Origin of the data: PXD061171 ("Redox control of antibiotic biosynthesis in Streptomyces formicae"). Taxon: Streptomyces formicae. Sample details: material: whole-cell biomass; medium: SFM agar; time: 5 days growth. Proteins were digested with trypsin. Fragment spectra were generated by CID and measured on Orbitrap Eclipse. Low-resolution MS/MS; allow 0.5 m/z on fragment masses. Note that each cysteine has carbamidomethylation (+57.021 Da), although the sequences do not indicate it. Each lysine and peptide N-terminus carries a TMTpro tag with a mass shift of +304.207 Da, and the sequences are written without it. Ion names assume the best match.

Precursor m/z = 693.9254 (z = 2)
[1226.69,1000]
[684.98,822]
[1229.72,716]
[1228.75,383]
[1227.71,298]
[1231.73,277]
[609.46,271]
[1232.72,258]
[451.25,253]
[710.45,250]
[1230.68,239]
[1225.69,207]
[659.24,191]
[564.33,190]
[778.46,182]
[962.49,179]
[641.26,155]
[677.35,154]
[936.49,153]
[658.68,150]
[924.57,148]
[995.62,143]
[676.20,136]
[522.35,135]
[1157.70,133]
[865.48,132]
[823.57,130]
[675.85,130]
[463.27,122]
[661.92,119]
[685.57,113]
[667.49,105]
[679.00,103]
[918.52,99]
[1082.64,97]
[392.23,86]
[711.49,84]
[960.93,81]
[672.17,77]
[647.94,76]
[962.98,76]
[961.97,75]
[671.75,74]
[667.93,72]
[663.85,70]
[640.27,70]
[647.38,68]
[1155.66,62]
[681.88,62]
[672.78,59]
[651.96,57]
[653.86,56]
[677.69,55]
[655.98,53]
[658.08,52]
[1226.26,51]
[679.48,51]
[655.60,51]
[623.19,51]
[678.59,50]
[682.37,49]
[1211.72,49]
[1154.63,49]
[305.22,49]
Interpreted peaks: 392.23: b1, 451.25: y1, 463.27: b2, 522.35: y2, 564.33: b3, 609.46: y3, 677.35: b4, 684.98: prec-H2O++, 710.45: y4, 711.49: y4 isotope, 778.46: b5, 823.57: y5, 865.48: b6, 918.52: b7-H2O, 924.57: y6, 936.49: b7, 995.62: y7
Candidates:
1) SATLTSAK: firm
Modified residues: only the fixed ones; Formula: C48[13C]14H109N11[15N]4O19; Matched intensity: 34%; From protein: Bifunctional protein (KY5_1314c, A0A291Q3Z8); Position in protein: 482-489; Measured neutral mass: 1385.836 Da; Stretches of unproven order: none